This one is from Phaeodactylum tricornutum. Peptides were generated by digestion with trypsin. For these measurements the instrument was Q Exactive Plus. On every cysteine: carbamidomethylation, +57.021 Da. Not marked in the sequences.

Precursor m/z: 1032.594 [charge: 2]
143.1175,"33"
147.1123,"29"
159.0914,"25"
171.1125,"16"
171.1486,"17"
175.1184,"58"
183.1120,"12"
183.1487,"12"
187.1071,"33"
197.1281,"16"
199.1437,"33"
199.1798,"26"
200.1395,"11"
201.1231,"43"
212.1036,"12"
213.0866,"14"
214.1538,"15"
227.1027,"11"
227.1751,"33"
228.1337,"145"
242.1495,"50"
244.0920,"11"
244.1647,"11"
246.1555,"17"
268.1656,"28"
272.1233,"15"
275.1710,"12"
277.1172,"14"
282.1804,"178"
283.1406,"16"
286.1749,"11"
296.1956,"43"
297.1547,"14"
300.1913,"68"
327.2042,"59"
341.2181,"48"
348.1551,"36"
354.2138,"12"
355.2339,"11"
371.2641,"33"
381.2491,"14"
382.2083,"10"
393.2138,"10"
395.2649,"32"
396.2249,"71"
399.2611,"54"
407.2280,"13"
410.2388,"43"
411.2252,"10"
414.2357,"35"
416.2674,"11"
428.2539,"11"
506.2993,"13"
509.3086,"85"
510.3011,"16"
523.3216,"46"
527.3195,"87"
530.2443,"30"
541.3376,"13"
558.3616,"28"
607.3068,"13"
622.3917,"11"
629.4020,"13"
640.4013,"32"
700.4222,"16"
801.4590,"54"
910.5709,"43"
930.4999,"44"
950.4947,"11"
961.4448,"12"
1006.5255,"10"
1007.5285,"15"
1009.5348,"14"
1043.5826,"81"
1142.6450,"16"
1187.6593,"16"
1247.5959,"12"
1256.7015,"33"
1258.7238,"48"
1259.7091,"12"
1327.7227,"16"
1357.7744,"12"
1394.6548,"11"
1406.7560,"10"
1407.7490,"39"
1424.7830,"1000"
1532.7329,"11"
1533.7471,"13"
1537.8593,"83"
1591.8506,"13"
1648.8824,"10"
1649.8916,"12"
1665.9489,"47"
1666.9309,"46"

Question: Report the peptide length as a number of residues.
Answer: A total of 20 residues.

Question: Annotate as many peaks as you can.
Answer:
175.1184 → y1 +R
246.1555 → y2 +A
416.2674 → y4 +AV
700.4222 → y7 +NGL
801.4590 → y8 +T
930.4999 → y9 +E
1043.5826 → y10 +L
1142.6450 → y11 +V
1256.7015 → y12 +N
1327.7227 → y13 +A
1424.7830 → y14 +P
1537.8593 → y15 +I
1665.9489 → y16 +Q
201.1231 → b2 +LS
300.1913 → b3 +V
399.2611 → b4 +V
527.3195 → b5 +Q
640.4013 → b6 +I
1406.7560 → y14-H2O
1407.7490 → y14-NH3
1648.8824 → y16-NH3
183.1120 → b2-H2O
282.1804 → b3-H2O
381.2491 → b4-H2O
509.3086 → b5-H2O
510.3011 → b5-NH3
622.3917 → b6-H2O
371.2641 → a4
143.1175 → int. GL-CO
171.1125 → int. GL
171.1486 → int. VV-CO
187.1071 → int. SV
199.1437 → int. VV
200.1395 → int. VQ-CO
214.1538 → int. QI-CO
228.1337 → int. VQ
242.1495 → int. QI
268.1656 → int. SVV-H2O
283.1406 → int. PAN
286.1749 → int. SVV
327.2042 → int. VVQ
341.2181 → int. VQI
355.2339 → int. LAVA
382.2083 → int. PANV
396.2249 → int. IPAN
410.2388 → int. QIPA
414.2357 → int. SVVQ
1649.8916 → y16-NH3 iso1

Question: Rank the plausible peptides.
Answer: LSVVQIPANVLETNGLAVAR (prob. 0.99)
Probably mixed in: ANQCSFVAYNPLAAGLLAGK (2+, m/z 1033.03): y1 147.1123, y3 275.1710, y6 558.3616, y10 910.5709, y14 1357.7744